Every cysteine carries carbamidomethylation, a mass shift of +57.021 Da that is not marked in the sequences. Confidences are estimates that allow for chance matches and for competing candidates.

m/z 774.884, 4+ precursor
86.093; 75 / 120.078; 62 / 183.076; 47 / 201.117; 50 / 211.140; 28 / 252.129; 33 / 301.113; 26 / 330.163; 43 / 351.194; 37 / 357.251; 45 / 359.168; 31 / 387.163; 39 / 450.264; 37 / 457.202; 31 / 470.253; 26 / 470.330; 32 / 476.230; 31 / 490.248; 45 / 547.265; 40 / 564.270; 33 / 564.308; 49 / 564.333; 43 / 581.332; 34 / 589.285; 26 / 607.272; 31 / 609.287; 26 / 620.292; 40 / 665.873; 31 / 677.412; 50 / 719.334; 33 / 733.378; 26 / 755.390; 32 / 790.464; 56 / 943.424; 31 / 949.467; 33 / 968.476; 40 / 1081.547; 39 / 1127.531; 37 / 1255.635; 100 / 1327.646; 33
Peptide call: ELGVSTNANYKITFMLDSAAM(ox)ITVHTPR
How sure: 0.45
Not ruled out: ELGVSTNANYKITFM(ox)LDSAAMITVHTPR (0.15)
The doubt is over which residue is modified.
Marked peaks, taking the likeliest candidate: 1255.635 is y22++, 589.285 is b11++, 949.467 is b17++, 120.078 is immonium F

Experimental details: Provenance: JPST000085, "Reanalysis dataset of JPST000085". The specimen is from Homo sapiens. Sample conditions: strain: 585A1 induced pluripotent stem cell line; material: cells. Cleavage enzyme: trypsin. Data acquired on TripleTOF 5600.